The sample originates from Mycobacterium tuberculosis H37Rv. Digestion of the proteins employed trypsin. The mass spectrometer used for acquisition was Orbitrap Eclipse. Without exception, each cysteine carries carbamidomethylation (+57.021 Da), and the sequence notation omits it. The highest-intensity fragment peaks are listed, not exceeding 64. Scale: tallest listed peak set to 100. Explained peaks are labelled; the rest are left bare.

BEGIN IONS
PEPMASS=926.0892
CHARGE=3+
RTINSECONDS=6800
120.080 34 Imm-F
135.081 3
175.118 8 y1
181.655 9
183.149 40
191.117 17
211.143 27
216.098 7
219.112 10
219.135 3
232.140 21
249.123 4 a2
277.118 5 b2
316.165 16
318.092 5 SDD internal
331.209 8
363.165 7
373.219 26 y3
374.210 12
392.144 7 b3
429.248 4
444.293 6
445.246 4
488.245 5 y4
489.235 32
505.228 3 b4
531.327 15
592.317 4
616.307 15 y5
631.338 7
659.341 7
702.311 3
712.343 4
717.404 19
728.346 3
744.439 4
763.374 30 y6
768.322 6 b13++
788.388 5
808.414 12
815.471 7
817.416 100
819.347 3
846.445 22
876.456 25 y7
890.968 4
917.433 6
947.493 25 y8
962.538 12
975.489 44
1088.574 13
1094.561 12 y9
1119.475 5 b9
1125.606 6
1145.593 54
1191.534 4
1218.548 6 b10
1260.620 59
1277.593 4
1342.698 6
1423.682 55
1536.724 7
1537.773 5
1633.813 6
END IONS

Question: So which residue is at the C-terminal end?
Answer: R = arginine.

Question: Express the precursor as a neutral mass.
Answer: Evaluating 3 × (m/z − 1.00728) gives 2775.246 Da.

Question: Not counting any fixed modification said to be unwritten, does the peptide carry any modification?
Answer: Negative.

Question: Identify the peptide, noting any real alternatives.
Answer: FEDIQAHYDVSDDFFALFQDPTR 0.99
Further peaks fit a co-eluting peptide: AFPLYDGLEEWSLVGR, charge 2, m/z 926.47; its peaks: 219.112 = b2 | 232.140 = y2 | 316.165 = b3 | 331.209 = y3 | 429.248 = b4 | 444.293 = y4 | 531.327 = y5 | 717.404 = y6 | 846.445 = y7 | 975.489 = y8 | 1088.574 = y9 | 1145.593 = y10 | 1260.620 = y11 | 1423.682 = y12 | 1633.813 = y14